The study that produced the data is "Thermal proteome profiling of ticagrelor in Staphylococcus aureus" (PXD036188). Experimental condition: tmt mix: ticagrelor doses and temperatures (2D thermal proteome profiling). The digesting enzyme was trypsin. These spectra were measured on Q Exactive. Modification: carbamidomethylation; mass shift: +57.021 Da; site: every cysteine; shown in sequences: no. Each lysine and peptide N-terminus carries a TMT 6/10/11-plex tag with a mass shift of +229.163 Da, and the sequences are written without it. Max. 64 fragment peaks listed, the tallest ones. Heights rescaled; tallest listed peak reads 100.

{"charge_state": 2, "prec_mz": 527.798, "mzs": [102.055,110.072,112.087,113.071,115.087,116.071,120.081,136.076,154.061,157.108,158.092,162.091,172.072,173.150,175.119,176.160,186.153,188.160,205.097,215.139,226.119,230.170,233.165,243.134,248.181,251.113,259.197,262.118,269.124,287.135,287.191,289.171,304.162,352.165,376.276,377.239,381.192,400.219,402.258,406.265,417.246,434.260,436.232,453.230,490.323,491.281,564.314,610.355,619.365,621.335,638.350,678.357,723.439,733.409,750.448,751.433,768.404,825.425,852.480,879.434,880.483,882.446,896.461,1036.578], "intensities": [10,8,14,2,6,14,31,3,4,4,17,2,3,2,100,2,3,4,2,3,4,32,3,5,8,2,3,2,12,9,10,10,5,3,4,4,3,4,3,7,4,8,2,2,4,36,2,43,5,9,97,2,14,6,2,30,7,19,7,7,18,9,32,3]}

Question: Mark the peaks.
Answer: 102.06: immonium E, 112.09: immonium R-NH3, 120.08: immonium F, 157.11: y_1-H2O, 158.09: y_1-NH3, 175.12: y_1, 205.10: internal-FG, 215.14: internal-IE-CO, 230.17: intact tag, 243.13: internal-IE, 259.20: a_1, 287.14: y_2-NH3, 287.19: b_1, 304.16: y_2, 352.17: internal-FGF, 400.22: y_3-NH3, 406.27: a_2, 417.25: y_3, 434.26: b_2, 491.28: b_3, 564.31: y_4, 610.36: a_4, 621.34: y_5, 638.35: b_4, 723.44: a_5, 751.43: b_5, 768.40: y_6, 852.48: a_6, 880.48: b_6

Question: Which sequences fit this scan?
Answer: GFGFIER, 0.99

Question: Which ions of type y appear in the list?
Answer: y1, y2, y3, y4, y5 and y6.